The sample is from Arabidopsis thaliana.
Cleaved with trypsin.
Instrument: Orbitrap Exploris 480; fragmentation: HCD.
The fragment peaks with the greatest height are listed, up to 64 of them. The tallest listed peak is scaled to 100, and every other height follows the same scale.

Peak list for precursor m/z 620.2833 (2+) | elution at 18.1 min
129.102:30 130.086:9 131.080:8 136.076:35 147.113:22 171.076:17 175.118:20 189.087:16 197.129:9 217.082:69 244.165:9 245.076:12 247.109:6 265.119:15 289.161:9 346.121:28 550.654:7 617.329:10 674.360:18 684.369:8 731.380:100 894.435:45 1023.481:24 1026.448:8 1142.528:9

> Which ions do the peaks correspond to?
mz,ion
136.076,imm. Y
175.118,y1
189.087,a2
217.082,b2
245.076,int. DE
289.161,y2
346.121,b3
617.329,y5
674.360,y6
731.380,y7
894.435,y8
1023.481,y9

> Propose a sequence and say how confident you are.
TDEYGGSLQNR
Conf.: near certain

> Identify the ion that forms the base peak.
Assignment for m/z 731.380: y7, i.e. the last 7 residues (GGSLQNR), charge 1+.